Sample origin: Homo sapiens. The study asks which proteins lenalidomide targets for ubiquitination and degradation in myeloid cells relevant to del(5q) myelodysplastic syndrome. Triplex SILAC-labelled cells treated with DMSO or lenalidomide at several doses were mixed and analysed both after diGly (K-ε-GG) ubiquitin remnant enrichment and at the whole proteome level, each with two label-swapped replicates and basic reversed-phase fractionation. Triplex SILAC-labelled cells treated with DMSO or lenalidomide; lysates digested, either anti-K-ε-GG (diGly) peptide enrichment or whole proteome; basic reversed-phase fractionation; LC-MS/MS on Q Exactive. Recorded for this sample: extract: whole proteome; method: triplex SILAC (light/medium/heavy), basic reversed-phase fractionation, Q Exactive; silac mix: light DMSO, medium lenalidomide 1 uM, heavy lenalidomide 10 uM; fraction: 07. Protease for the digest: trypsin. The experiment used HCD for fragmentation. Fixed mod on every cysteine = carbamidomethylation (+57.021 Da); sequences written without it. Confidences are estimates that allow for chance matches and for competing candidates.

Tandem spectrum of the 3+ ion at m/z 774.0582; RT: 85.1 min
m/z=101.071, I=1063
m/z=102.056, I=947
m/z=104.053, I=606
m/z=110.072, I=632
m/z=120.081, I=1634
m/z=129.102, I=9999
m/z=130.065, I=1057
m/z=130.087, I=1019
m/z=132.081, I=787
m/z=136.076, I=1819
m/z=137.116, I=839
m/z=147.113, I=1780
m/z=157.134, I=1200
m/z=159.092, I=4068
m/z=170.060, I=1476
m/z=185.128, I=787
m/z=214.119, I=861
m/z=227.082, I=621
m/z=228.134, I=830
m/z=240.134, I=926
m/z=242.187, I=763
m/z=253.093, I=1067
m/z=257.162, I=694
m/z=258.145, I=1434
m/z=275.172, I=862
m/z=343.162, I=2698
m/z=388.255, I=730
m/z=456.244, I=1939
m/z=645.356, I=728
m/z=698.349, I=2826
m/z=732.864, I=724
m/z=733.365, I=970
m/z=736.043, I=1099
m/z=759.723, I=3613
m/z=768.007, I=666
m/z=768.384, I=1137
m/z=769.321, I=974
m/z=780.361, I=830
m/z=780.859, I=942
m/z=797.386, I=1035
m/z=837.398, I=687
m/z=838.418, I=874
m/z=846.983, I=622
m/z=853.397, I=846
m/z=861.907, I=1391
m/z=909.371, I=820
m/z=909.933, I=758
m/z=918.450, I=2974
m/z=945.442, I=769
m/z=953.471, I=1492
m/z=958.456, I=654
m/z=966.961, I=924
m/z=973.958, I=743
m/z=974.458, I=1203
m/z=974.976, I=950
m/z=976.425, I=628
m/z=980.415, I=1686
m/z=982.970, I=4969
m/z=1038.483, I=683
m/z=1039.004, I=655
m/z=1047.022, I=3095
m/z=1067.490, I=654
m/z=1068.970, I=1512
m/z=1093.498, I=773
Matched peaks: y1 = 147.113, y2 = 275.172, y3 = 388.255, y5 = 645.356, y11++ = 732.864, y12++ = 797.386, y13++ = 861.907, y14++ = 918.450, y15++ = 982.970, y16++ = 1047.022, y16+++ = 698.349, y17+++ = 736.043, b2 = 228.134, b15++ = 966.961, y1-H2O = 129.102, y1-NH3 = 130.087, y2-H2O = 257.162, y2-NH3 = 258.145, y13-NH3++ = 853.397, y14-NH3++ = 909.933, y15-H2O++ = 973.958, y15-NH3++ = 974.458, prec-NH3+++ = 768.384, immonium Q = 101.071, immonium E = 102.056, immonium Y = 136.076, immonium W = 159.092, y11++ isotope = 733.365
Peptide: [+43.0058]-AIKELEEWYARQDEQLQK, 99%
Modified residues: carbamylation on the N-terminus
Calculated mass: 2319.1495 Da
Mass error: +1.4 ppm
Explained intensity: 57%
Bonds covered: 11 of 17
Protein match: Clathrin light chain A (CLTA, P09496)
Location: 139-156
Species: Homo sapiens
Precursor neutral mass: 2319.153 Da
Stretches of unproven order: W8-D13, E14-Q15